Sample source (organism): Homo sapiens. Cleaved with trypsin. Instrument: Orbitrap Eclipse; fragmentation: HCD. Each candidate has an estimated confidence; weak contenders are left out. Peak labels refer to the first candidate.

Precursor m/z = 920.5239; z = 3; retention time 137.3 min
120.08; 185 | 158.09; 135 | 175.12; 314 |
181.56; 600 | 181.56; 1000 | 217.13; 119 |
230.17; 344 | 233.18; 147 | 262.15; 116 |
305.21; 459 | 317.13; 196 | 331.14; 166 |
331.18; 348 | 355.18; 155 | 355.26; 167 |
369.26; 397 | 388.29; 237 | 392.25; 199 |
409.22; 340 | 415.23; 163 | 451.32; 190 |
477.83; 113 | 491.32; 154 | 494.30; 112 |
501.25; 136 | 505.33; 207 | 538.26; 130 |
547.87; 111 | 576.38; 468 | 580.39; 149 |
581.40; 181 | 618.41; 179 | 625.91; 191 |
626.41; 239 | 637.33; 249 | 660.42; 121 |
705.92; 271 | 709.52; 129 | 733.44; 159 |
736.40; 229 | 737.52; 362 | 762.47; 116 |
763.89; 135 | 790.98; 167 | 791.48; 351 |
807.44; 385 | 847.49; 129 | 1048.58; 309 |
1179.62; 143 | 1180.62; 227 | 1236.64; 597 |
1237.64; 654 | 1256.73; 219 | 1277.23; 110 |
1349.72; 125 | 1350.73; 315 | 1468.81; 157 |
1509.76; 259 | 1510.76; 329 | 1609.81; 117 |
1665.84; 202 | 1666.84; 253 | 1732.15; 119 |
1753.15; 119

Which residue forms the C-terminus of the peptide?
Residue: arginine (R).

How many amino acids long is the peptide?
19 residues in total.

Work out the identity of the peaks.
y1 175.12, y2 262.15, y3 409.22, y4 538.26, y5 637.33, y6 736.40, y7 807.44, y9 1048.58, y10 1179.62, y11 1236.64, y12 1349.72, y13 1509.76, y15 1665.84, b1 737.52, b1++ 369.26, b3++ 491.32, b4++ 547.87, b5++ 576.38, b6++ 625.91, b7++ 705.92, b8++ 762.47, b9++ 790.98, y1-NH3 158.09, b10-H2O++ 847.49, a1 709.52, int. GVC[Carbamidomethyl] 317.13, int. C[Carbamidomethyl]LG 331.14, int. PFLG 415.23, immonium F 120.08, intact tag 305.21, b6++ isotope 626.41, y11 isotope 1237.64, y13 isotope 1510.76, y15 isotope 1666.84

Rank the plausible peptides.
[TMTpro]-K[TMTpro]PFLGVC[Carbamidomethyl]LGMQLAVVEFSR (0.99)

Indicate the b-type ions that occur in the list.
b1, b3, b4, b5, b6, b7, b8 and b9.